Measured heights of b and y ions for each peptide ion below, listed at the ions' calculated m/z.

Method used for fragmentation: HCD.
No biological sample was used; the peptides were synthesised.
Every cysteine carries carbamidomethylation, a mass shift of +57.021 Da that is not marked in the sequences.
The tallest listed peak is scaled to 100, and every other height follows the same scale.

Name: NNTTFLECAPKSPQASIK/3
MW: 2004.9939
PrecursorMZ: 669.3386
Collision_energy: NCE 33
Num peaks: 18
147.113 33 y1
229.093 70 b2
260.197 8 y2
330.141 9 b3
347.229 16 y3
478.282 5 y9^2
593.816 22 y11^2
643.377 41 y6
658.337 47 y12^2
714.879 72 y13^2
730.409 25 y7
788.414 74 y14^2
838.937 60 y15^2
889.461 22 y16^2
955.557 100 y9
1026.594 24 y10
1186.625 18 y11
1315.667 14 y12

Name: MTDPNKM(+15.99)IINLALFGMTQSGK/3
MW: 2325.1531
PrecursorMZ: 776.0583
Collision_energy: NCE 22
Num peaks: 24
147.113 5 y1
291.166 10 y3
428.205 6 y8^2
484.747 6 y9^2
520.266 17 y10^2
520.273 17 y5
587.783 41 b10^2
644.325 60 b11^2
651.313 13 y6
679.844 100 b12^2
708.334 76 y7
736.386 29 b13^2
809.920 10 b14^2
838.431 9 b15^2
855.403 70 y8
947.432 13 b8
954.475 5 b17^2
968.487 47 y9
1039.524 42 y10
1060.517 12 b9
1062.020 20 b19^2
1152.608 7 y11
1174.559 6 b10
1358.681 7 b12

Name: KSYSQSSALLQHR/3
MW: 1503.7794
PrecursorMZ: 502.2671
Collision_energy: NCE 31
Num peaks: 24
175.119 30 y1
216.134 13 b2
220.622 3 y3^2
277.164 22 y4^2
312.178 28 y2
333.706 21 y5^2
369.224 7 y6^2
379.198 5 b3
420.198 5 b8^2
440.236 77 y3
456.257 9 y8^2
553.320 100 y4
563.802 14 y10^2
594.288 14 b5
645.333 17 y11^2
666.405 42 y5
681.320 10 b6
688.849 32 y12^2
737.442 26 y6
768.352 11 b7
824.474 19 y7
839.389 35 b8
911.506 21 y8
952.473 21 b9

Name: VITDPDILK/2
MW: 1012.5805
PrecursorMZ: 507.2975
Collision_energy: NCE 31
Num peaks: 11
147.113 5 y1
213.160 28 b2
260.197 9 y2
293.184 1 y5^2
314.207 2 b3
373.281 9 y3
488.308 2 y4
585.361 100 y5
700.388 11 y6
801.435 98 y7
914.519 14 y8

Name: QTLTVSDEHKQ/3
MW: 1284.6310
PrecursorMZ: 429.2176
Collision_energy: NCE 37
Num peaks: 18
138.089 1 y2^2
147.076 39 y1
206.619 7 y3^2
230.114 14 b2
271.140 5 y4^2
275.171 77 y2
328.654 9 y5^2
343.198 3 b3
372.170 31 y6^2
412.230 67 y3
421.704 10 y7^2
444.245 3 b4
506.241 9 b9^2
541.273 26 y4
656.300 26 y5
743.332 100 y6
842.400 13 y7
943.448 7 y8

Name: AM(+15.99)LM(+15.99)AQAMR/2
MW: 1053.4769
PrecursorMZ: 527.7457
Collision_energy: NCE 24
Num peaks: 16
175.119 8 y1
219.080 61 b2
306.159 7 y2
332.164 24 b3
377.197 19 y3
418.710 18 y7^2
479.199 13 b4
492.227 25 y8^2
505.255 16 y4
550.236 5 b5
576.292 40 y5
678.295 6 b6
723.328 46 y6
749.332 2 b7
836.412 100 y7
880.373 2 b8

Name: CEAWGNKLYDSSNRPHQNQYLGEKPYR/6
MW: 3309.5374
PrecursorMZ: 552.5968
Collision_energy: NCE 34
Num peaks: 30
175.119 24 y1
218.121 19 y3^2
282.169 7 y4^2
290.081 33 b2
338.182 12 y2
361.118 29 b3
375.201 18 y6^2
431.743 22 y7^2
435.235 100 y3
513.274 14 y8^2
543.943 3 y13^3
561.251 4 b14^3
563.330 18 y4
577.304 5 y9^2
633.991 4 y15^3
634.325 9 y10^2
663.001 3 y16^3
692.012 15 y17^3
698.354 6 y11^2
719.989 4 b18^3
730.354 24 y18^3
749.394 43 y6
762.675 5 b19^3
784.709 16 y19^3
815.410 4 y13^2
822.403 6 y20^3
862.478 18 y7
959.440 4 b8
959.444 4 b24^3
1025.542 8 y8

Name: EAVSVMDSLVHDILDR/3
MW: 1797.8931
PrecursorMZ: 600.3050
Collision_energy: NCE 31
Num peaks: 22
175.119 14 y1
201.087 24 b2
290.146 4 y2
300.155 2 b3
384.704 9 y6^2
403.230 5 y3
434.238 4 y7^2
490.780 4 y8^2
516.314 7 y4
534.296 18 y9^2
591.809 28 y10^2
631.341 16 y5
657.330 100 y11^2
706.864 36 y12^2
750.380 77 y13^2
768.400 46 y6
799.914 17 y14^2
867.468 21 y7
980.552 5 y8
1067.584 7 y9
1182.611 7 y10
1313.652 4 y11

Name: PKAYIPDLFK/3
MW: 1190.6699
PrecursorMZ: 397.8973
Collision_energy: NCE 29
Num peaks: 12
147.113 26 y1
226.155 17 b2
287.173 1 b5^2
294.181 51 y2
297.192 17 b3
310.176 79 y5^2
407.265 35 y3
460.255 26 b4
522.292 47 y4
523.289 11 b9^2
573.340 12 b5
619.345 100 y5

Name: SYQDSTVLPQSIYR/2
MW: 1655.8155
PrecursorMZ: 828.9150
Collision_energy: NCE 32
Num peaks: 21
175.119 5 y1
251.103 11 b2
338.182 7 y2
379.161 5 b3
438.751 1 y7^2
451.266 2 y3
494.188 10 b4
538.298 5 y4
581.220 2 b5
666.357 2 y5
682.268 1 b6
703.867 1 y12^2
763.410 100 y6
781.336 1 b7
876.494 48 y7
894.420 1 b8
975.562 22 y8
1076.610 15 y9
1163.642 16 y10
1278.669 17 y11
1406.727 3 y12

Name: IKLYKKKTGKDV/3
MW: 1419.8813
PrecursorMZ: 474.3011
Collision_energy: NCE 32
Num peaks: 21
118.086 5 y1
233.113 7 y2
242.186 14 b2
324.190 2 y6^2
355.270 6 b3
361.208 3 y3
388.237 3 y7^2
418.230 5 y4
451.813 1 b7^2
452.285 15 y8^2
519.277 15 y5
533.816 28 y9^2
590.358 100 y10^2
594.895 6 b10^2
647.372 24 y6
652.408 3 b11^2
654.406 71 y11^2
775.467 27 y7
903.562 18 y8
1066.625 9 y9
1179.710 3 y10